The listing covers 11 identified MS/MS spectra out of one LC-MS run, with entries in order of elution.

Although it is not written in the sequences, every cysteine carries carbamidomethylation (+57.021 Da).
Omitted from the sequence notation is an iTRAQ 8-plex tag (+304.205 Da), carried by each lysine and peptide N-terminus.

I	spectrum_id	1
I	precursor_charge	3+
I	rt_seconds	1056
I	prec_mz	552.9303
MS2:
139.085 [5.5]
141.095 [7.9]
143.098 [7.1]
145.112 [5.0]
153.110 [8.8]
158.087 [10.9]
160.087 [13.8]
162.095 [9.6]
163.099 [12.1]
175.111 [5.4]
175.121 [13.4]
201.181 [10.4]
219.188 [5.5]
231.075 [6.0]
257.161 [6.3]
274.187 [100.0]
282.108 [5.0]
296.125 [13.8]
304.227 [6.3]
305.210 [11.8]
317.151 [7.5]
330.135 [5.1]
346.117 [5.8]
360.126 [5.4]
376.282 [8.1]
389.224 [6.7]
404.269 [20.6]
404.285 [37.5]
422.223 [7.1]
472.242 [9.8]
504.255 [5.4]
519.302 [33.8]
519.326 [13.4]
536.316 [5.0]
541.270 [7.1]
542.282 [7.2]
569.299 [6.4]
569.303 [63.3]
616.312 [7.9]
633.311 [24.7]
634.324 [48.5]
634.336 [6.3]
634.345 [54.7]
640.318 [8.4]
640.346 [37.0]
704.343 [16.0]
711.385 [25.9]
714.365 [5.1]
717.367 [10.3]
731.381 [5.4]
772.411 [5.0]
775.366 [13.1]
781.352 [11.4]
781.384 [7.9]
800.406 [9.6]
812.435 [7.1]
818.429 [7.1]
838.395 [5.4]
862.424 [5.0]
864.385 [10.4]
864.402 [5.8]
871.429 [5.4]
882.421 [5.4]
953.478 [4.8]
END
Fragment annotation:
| m/z | ion |
|---|---|
| 274.187 | y2 |
| 569.303 | y5-64 |
| 404.285 | b1 |
| 640.346 | y6-64 |
| 519.302 | b2 |
| 711.385 | y7-64 |
| 633.311 | y5 |
| 704.343 | y6 |
| 175.121 | y1 |
| 775.366 | y7 |
| 376.282 | a1 |
| 781.384 | b4 |
| 317.151 | y5^2 |
| 812.435 | y8-64 |
| 634.336 | b3 |
| 257.161 | y2-17 |
| 864.402 | b5-18 |
| 882.421 | b5 |
| 360.126 | internal-PM(ox)D |
Proposed peptide: VDDM(ox)TAAPM(ox)DVR
Certainty: 99%
Molecular formula: C60[13C]7H113N18[15N]O25S2 | Monoisotopic mass: 1655.7802 Da | Mass error: -6.7 ppm

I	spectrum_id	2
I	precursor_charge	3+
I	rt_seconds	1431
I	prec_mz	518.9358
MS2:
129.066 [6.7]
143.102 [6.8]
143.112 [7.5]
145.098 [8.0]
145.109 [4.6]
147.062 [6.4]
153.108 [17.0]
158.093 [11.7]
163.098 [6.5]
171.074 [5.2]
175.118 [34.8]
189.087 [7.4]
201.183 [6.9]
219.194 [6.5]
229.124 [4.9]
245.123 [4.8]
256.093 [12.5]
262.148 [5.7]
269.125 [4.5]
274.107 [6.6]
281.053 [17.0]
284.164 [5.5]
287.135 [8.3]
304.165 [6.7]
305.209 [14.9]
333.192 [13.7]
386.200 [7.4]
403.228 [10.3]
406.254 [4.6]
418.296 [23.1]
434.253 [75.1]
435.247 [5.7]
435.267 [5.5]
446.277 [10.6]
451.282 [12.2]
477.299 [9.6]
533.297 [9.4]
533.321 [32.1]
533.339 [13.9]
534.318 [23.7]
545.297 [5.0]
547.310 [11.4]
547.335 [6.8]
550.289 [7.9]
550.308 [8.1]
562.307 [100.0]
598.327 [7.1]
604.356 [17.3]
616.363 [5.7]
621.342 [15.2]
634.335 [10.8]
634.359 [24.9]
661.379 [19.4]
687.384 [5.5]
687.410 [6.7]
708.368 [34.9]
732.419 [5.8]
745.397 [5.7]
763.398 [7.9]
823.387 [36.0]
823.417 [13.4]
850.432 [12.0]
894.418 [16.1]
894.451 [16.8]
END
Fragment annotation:
| m/z | ion |
|---|---|
| 175.118 | y1 |
| 533.321 | b2 |
| 634.359 | y6 |
| 418.296 | b1 |
| 604.356 | b3 |
| 333.192 | y3 |
| 850.432 | y8 |
| 158.093 | y1-17 |
| 547.310 | y5 |
| 446.277 | y4 |
| 763.398 | y7 |
| 687.410 | b4-18 |
| 262.148 | y2 |
| 745.397 | y7-18 |
| 245.123 | y2-17 |
Proposed peptide: IDATSESTLASR
Certainty: 90%
Molecular formula: C57[13C]7H111N18[15N]O25 | Monoisotopic mass: 1553.8204 Da | Mass error: -22.4 ppm

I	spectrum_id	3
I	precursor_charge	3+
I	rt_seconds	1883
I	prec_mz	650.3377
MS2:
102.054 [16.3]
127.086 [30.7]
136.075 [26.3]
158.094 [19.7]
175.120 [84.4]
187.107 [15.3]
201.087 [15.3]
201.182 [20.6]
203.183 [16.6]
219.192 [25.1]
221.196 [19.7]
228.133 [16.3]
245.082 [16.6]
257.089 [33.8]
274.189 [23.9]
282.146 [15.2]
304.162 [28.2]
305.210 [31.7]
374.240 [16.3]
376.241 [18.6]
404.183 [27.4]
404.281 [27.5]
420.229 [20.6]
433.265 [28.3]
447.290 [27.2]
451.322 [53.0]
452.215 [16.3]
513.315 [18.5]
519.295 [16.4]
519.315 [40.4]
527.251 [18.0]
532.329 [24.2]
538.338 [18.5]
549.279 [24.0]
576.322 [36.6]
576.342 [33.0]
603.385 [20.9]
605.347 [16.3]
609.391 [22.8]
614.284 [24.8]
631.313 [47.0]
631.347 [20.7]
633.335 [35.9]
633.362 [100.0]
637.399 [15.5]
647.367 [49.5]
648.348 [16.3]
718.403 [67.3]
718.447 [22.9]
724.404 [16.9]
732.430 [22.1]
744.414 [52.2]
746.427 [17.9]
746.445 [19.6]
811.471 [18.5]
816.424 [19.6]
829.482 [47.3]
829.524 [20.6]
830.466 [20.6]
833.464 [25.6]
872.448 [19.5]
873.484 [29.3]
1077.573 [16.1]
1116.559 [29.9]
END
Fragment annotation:
| m/z | ion |
|---|---|
| 633.362 | b3 |
| 175.120 | y1 |
| 744.414 | y6 |
| 631.313 | y5 |
| 519.315 | b2 |
| 305.210 | tag ion |
| 1116.559 | b8-18 |
| 404.281 | b1 |
| 404.183 | y3 |
| 833.464 | b5 |
| 614.284 | y5-17 |
| 158.094 | y1-17 |
| 816.424 | b5-17 |
| 872.448 | y8 |
| 746.427 | b4 |
| 605.347 | a3 |
| 102.054 | imm. E |
Proposed peptide: VDNLSDEGALNINDR
Certainty: 99%
Molecular formula: C73[13C]7H133N24[15N]O31 | Monoisotopic mass: 1947.9805 Da | Mass error: +5.5 ppm

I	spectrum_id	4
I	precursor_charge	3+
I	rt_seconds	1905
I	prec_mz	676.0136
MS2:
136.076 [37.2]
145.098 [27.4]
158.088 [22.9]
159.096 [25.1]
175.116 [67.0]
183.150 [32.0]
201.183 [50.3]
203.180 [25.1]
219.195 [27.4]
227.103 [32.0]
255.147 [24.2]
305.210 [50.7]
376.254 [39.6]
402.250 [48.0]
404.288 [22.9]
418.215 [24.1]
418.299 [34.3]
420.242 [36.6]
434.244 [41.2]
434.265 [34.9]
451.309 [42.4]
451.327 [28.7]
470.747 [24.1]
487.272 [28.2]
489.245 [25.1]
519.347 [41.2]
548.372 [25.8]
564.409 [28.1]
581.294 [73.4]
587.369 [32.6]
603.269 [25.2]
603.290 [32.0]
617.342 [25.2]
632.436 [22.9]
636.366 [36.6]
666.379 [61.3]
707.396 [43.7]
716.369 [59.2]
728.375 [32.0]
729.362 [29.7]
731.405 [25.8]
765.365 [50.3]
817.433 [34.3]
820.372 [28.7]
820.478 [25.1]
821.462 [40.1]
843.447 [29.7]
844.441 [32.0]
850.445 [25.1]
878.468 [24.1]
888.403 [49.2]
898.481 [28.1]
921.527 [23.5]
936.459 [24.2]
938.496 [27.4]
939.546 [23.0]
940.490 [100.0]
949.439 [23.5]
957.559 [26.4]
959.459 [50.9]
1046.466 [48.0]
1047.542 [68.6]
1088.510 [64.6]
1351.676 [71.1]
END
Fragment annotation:
| m/z | ion |
|---|---|
| 581.294 | b2 |
| 175.116 | y1 |
| 1088.510 | y10 |
| 716.369 | y6 |
| 959.459 | y9 |
| 888.403 | y8 |
| 603.290 | y5 |
| 938.496 | b5 |
| 489.245 | y4 |
Proposed peptide: EM(ox)FPIEAGDINAENR
Certainty: 90%
Molecular formula: C79[13C]7H136N23[15N]O30S | Monoisotopic mass: 2024.9780 Da | Mass error: +20.2 ppm

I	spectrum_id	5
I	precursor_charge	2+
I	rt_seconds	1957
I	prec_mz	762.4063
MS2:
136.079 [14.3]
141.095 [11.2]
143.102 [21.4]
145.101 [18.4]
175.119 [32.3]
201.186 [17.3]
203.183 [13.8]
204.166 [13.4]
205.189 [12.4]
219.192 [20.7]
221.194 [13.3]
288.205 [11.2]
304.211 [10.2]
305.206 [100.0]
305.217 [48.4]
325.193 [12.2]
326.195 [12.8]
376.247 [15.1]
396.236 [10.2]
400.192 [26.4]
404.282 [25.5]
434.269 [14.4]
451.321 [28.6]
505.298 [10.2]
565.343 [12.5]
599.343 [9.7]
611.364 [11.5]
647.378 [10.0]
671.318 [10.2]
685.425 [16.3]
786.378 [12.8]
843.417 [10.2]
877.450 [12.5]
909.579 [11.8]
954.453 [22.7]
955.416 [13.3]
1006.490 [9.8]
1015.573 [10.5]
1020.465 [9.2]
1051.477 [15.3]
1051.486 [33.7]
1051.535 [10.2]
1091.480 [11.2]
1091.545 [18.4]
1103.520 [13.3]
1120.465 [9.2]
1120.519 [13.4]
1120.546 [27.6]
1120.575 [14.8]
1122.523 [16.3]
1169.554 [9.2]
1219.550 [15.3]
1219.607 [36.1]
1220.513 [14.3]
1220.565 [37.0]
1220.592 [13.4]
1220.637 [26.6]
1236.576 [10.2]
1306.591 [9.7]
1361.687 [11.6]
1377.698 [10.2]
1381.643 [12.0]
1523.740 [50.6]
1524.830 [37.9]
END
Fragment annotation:
| m/z | ion |
|---|---|
| 175.119 | y1 |
| 404.282 | b1 |
| 1120.519 | y9 |
| 1103.520 | y9-17 |
| 877.450 | y7 |
| 288.205 | y2 |
| 647.378 | b3 |
| 1006.490 | y8 |
Proposed peptide: VNEDTMELLR
Certainty: 90%
Molecular formula: C57[13C]7H110N17[15N]O22S | Monoisotopic mass: 1522.7968 Da | Mass error: +0.8 ppm

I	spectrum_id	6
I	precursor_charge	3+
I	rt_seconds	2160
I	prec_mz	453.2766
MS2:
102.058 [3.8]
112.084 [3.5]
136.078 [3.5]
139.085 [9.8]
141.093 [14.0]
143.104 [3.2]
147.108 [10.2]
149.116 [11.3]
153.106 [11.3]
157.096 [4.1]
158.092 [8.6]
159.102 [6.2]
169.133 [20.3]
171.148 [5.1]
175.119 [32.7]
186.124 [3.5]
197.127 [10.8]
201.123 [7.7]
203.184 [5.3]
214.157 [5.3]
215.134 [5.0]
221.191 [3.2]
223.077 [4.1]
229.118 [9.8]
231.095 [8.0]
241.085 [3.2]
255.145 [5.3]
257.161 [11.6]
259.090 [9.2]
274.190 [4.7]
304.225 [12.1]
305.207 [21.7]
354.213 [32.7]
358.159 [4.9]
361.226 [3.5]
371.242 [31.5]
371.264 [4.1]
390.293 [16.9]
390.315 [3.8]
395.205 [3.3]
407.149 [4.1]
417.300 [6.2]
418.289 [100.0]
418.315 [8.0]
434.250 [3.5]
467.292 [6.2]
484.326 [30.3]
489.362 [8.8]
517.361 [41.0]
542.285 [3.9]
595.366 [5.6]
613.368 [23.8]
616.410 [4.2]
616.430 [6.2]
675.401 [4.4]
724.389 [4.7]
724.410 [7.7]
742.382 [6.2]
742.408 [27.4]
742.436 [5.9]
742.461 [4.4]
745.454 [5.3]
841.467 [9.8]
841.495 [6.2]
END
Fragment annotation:
| m/z | ion |
|---|---|
| 418.289 | b1 |
| 517.361 | b2 |
| 354.213 | y3-17 |
| 175.119 | y1 |
| 371.242 | y3 |
| 484.326 | y4 |
| 742.408 | y6 |
| 613.368 | y5 |
| 169.133 | internal-PV-28 |
| 257.161 | y2-17 |
| 197.127 | internal-PV |
| 229.118 | internal-VE |
| 841.467 | y7 |
| 259.090 | internal-EE |
| 489.362 | a2 |
| 158.092 | y1-17 |
| 231.095 | internal-EE-28 |
| 201.123 | internal-VE-28 |
| 616.430 | b3 |
| 467.292 | y4-17 |
| 595.366 | y5-18 |
| 358.159 | internal-VEE |
| 724.389 | y6-18 |
| 274.190 | y2 |
| 186.124 | y3^2 |
Proposed peptide: LVVEELPVR
Certainty: 99%
Molecular formula: C55[13C]7H108N15[15N]O17 | Monoisotopic mass: 1356.8284 Da | Mass error: -15.0 ppm

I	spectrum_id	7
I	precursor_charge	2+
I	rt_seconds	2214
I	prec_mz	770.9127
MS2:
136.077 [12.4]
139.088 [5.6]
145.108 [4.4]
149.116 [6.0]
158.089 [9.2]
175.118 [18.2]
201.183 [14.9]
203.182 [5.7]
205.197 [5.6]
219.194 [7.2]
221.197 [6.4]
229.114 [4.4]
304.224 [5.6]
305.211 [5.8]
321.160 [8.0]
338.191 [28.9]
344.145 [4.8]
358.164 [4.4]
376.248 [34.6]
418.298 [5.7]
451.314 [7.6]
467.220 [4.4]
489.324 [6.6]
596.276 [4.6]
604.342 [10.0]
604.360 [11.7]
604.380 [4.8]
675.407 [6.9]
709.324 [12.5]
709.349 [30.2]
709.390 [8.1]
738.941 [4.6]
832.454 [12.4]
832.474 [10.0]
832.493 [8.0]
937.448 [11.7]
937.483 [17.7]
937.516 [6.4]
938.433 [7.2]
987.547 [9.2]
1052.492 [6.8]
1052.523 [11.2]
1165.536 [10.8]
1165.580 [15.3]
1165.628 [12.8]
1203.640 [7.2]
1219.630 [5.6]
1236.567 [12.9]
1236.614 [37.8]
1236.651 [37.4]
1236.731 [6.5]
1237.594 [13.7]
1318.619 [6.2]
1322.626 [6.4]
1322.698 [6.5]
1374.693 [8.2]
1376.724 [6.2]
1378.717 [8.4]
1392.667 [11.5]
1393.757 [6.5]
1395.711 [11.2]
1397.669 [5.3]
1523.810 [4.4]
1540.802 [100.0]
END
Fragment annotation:
| m/z | ion |
|---|---|
| 376.248 | b1 |
| 709.349 | y5 |
| 175.118 | y1 |
| 1165.580 | y9 |
| 136.077 | imm. Y |
| 604.360 | b3 |
| 937.448 | y7 |
| 832.474 | b5 |
| 321.160 | y2-17 |
| 1203.640 | b8 |
| 1052.492 | y8 |
| 489.324 | b2 |
| 305.211 | tag ion |
| 344.145 | internal-DLD |
| 596.276 | y4 |
| 467.220 | y3 |
Proposed peptide: AIDLDLEEYR
Certainty: 99%
Molecular formula: C61[13C]7H109N16[15N]O23 | Monoisotopic mass: 1539.8087 Da | Mass error: +1.4 ppm

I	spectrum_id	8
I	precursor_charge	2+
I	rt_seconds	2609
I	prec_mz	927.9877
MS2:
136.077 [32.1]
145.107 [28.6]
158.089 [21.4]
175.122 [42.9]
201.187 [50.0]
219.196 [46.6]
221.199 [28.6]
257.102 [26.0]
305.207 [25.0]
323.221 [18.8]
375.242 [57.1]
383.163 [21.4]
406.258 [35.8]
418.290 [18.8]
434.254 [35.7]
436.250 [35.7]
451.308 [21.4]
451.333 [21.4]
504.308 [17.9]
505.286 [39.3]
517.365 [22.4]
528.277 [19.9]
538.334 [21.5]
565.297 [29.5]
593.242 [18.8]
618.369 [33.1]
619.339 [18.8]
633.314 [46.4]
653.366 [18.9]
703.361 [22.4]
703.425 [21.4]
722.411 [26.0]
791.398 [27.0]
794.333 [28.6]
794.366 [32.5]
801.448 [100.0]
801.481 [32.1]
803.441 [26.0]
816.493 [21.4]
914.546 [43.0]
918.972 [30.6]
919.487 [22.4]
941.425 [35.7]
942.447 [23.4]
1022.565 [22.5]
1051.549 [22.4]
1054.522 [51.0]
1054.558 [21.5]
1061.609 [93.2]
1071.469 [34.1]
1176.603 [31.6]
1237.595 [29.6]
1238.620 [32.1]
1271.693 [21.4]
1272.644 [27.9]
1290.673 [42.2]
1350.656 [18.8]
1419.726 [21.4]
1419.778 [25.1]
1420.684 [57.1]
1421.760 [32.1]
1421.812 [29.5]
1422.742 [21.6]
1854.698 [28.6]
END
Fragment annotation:
| m/z | ion |
|---|---|
| 801.448 | y7 |
| 1061.609 | y9 |
| 375.242 | y3 |
| 1054.522 | b6 |
| 914.546 | y8 |
| 175.122 | y1 |
| 1290.673 | y11 |
| 436.250 | b1 |
| 941.425 | b5 |
| 794.366 | b4 |
| 1238.620 | b8 |
| 1176.603 | y10 |
| 918.972 | p-18^2 |
| 565.297 | b2 |
| 1272.644 | y11-18 |
| 919.487 | p-17^2 |
| 1419.726 | y12 |
Proposed peptide: MENDFLPSLELSR
Certainty: 99%
Molecular formula: C74[13C]7H131N20[15N]O26S | Monoisotopic mass: 1853.9500 Da | Mass error: +5.8 ppm

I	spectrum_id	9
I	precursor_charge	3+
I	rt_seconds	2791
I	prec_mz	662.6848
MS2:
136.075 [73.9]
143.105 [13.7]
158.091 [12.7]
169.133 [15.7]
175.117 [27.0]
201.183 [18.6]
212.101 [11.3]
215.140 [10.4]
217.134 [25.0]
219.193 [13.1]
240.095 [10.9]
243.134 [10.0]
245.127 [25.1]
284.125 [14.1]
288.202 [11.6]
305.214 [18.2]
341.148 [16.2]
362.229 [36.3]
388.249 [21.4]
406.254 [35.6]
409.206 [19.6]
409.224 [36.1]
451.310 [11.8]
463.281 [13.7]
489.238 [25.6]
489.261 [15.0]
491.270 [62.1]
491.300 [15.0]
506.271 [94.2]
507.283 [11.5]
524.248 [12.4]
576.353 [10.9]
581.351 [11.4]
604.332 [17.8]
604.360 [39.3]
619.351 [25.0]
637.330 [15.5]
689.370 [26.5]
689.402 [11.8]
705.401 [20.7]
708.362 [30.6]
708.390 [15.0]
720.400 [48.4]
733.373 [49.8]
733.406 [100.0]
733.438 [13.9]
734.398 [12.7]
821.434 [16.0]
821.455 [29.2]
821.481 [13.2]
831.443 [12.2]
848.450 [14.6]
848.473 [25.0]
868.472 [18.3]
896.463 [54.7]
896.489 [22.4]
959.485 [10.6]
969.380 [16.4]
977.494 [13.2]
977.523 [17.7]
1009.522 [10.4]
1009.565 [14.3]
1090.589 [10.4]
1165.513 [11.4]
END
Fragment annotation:
| m/z | ion |
|---|---|
| 733.406 | b4 |
| 506.271 | y4 |
| 136.075 | imm. Y |
| 491.270 | b2 |
| 896.463 | b5 |
| 720.400 | y6 |
| 604.360 | b3 |
| 362.229 | b1 |
| 409.224 | y3 |
| 175.117 | y1 |
| 489.238 | y4-17 |
| 245.127 | y2-17 |
| 619.351 | y5 |
| 848.473 | y7 |
| 868.472 | a5 |
| 305.214 | tag ion |
| 489.261 | y8^2 |
| 1009.565 | b6 |
| 463.281 | a2 |
| 977.494 | y8 |
| 158.091 | y1-17 |
| 831.443 | y7-17 |
| 959.485 | y8-18 |
| 1090.589 | y9 |
| 215.140 | internal-TL |
| 243.134 | internal-EI |
Proposed peptide: GEIEYLEQTLPFSR
Certainty: 99%
Molecular formula: C83[13C]7H140N21[15N]O28 | Monoisotopic mass: 1985.0413 Da | Mass error: -4.4 ppm

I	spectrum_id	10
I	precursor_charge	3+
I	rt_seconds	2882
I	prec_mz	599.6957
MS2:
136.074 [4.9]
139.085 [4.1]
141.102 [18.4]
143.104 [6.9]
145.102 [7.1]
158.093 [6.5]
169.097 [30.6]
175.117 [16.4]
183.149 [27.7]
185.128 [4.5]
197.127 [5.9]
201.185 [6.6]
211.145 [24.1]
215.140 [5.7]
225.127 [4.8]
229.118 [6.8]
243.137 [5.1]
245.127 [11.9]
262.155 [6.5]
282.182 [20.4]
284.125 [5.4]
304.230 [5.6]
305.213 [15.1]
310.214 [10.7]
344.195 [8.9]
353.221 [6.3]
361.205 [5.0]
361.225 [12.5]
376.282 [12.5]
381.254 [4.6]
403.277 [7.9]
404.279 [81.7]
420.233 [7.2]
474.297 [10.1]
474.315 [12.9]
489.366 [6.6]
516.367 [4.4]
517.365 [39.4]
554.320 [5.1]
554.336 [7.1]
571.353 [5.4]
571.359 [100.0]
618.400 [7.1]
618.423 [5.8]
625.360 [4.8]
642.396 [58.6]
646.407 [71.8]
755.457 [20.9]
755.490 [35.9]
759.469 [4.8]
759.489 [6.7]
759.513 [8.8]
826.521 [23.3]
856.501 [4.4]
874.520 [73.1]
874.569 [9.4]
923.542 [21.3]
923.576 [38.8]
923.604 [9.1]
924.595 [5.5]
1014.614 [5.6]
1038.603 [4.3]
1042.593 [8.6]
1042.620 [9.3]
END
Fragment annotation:
| m/z | ion |
|---|---|
| 571.359 | y5 |
| 404.279 | b1 |
| 874.520 | b5 |
| 646.407 | b3 |
| 642.396 | y6 |
| 517.365 | b2 |
| 923.576 | y9 |
| 755.490 | y7 |
| 169.097 | internal-PA |
| 183.149 | internal-PI-28 |
| 211.145 | internal-PI |
| 826.521 | y8 |
| 282.182 | internal-PAL |
| 141.102 | internal-PA-28 |
| 175.117 | y1 |
| 305.213 | tag ion |
| 376.282 | a1 |
| 361.225 | y3 |
| 245.127 | y2-17 |
| 310.214 | internal-PIV |
| 474.297 | y4 |
| 1042.620 | b7 |
| 344.195 | y3-17 |
| 554.336 | y5-17 |
| 229.118 | internal-LD |
| 759.489 | b4 |
| 489.366 | a2 |
| 158.093 | y1-17 |
| 262.155 | y2 |
| 353.221 | internal-PALA |
| 618.423 | a3 |
| 215.140 | internal-LE-28 |
| 1014.614 | a7 |
| 284.125 | internal-DPA |
| 243.137 | internal-LE |
| 625.360 | y6-17 |
| 381.254 | internal-APIV |
| 185.128 | internal-AL |
| 856.501 | b5-18 |
| 1038.603 | y10 |
Proposed peptide: VLELDPALAPIVSR
Certainty: 99%
Molecular formula: C75[13C]7H141N20[15N]O23 | Monoisotopic mass: 1796.0714 Da | Mass error: -3.4 ppm

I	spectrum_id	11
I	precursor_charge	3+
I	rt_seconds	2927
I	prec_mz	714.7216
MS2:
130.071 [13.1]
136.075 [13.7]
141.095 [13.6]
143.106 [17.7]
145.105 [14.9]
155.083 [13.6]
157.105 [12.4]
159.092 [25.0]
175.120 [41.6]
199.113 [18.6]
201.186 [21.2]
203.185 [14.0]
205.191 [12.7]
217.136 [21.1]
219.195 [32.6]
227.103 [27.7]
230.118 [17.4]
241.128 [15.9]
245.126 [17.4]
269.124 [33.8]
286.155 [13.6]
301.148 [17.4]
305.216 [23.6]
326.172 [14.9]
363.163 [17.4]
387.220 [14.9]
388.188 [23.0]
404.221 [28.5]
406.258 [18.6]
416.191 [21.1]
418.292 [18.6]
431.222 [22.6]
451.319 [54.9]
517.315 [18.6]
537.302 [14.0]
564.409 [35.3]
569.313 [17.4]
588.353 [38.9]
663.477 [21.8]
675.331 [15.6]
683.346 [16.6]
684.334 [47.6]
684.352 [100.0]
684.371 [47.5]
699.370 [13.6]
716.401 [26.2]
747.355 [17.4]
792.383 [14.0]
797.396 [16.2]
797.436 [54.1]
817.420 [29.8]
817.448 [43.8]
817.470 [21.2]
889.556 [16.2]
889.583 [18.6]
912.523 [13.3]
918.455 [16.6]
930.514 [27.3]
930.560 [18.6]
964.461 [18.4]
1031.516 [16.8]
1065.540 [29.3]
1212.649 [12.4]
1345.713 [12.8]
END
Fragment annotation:
| m/z | ion |
|---|---|
| 684.352 | b3 |
| 797.436 | b4 |
| 817.448 | y7 |
| 175.120 | y1 |
| 588.353 | y5 |
| 269.124 | internal-PGN |
| 1065.540 | b7 |
| 404.221 | y3 |
| 930.514 | y8 |
| 716.401 | y6 |
| 416.191 | internal-PGNF |
| 406.258 | b1 |
| 517.315 | y4 |
| 301.148 | internal-TQA |
| 569.313 | b2 |
| 326.172 | internal-DLP |
| 136.075 | imm. Y |
| 286.155 | y2-17 |
| 699.370 | y6-17 |
| 912.523 | y8-18 |
| 1345.713 | y12 |
Proposed peptide: TYDLPGNFLTQALTQR
Certainty: 99%
Molecular formula: C89[13C]7H152N25[15N]O29 | Monoisotopic mass: 2141.1424 Da | Mass error: +0.3 ppm

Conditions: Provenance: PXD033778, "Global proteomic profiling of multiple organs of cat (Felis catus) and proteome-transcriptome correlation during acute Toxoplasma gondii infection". organism=Felis catus. Experimental condition: time: 7 days post-infection. The proteins underwent trypsin digestion. Instrument: TripleTOF 5600.